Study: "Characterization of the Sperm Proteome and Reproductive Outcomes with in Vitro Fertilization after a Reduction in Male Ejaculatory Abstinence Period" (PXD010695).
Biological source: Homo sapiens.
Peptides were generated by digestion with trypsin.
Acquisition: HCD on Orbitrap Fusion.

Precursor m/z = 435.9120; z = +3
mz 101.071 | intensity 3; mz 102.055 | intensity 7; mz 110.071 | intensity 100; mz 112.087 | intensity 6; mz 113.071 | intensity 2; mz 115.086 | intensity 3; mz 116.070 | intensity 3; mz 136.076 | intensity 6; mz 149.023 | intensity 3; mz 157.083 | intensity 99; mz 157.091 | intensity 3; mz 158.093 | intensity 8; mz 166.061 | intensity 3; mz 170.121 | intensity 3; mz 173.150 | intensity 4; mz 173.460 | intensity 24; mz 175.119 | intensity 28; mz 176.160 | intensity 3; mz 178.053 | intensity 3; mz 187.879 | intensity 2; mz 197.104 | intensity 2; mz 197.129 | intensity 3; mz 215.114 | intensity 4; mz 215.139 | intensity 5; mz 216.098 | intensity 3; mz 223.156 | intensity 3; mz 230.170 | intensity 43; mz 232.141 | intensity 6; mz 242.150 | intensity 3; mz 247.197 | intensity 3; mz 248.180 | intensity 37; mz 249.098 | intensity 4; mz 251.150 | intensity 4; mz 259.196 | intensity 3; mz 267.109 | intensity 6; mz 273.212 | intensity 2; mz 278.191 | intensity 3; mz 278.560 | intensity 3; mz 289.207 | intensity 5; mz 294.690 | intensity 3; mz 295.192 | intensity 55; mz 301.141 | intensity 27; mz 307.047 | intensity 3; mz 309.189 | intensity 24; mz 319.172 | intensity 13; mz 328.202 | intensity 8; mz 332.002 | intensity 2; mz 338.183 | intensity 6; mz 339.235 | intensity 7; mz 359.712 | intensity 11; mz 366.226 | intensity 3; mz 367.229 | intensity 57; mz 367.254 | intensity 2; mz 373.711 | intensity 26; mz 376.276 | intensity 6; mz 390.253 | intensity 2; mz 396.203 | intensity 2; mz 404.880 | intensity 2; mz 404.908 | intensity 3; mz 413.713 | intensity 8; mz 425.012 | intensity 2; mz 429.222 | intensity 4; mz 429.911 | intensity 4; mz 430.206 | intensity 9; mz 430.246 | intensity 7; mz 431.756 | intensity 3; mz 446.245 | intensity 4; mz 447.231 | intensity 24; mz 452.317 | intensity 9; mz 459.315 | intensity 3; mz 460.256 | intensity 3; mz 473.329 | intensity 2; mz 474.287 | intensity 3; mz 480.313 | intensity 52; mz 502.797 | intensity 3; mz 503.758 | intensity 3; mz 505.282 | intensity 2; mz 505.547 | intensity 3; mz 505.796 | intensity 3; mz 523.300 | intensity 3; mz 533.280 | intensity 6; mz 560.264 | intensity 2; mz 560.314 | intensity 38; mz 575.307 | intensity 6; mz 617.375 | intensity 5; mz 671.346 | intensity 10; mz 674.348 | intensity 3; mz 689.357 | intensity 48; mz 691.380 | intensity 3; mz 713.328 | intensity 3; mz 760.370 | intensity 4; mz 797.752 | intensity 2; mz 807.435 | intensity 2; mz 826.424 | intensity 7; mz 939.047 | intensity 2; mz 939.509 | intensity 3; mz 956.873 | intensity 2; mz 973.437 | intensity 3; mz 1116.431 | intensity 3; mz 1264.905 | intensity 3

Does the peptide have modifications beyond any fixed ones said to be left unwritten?
Yes, it is modified: a TMT 6/10/11-plex tag on the N-terminus.

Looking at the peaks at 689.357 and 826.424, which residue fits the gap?
Between the peaks lies a gap of 137.067, matching histidine (H), for which the residue mass is 137.059.

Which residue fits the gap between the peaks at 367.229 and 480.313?
Here the gap is 113.084, a match for leucine or isoleucine (L/I) with its residue mass of 113.084.

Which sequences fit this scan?
[TMT6plex]-HLHEIQSGR, 99%

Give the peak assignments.
175.119	y1
232.141	y2
319.172	y3
447.231	y4
560.314	y5
689.357	y6
826.424	y7
413.713	y7 2+
367.229	b1
480.313	b2
617.375	b3
309.189	b3 2+
373.711	b4 2+
158.093	y1-NH3
215.114	y2-NH3
429.222	y4-H2O
430.206	y4-NH3
671.346	y6-H2O
339.235	a1
452.317	a2
429.911	precursor-H2O 3+
216.098	int QS
223.156	int LH-CO
242.150	int IQ
249.098	int HE-H2O
251.150	int LH
267.109	int HE
101.071	imm(Q)
102.055	imm(E)
110.071	imm(H)
112.087	imm(R-NH3)
230.170	tag ion

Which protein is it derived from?
GTP-binding protein 2 (GTPBP2, Q9BX10), residues 211 to 219.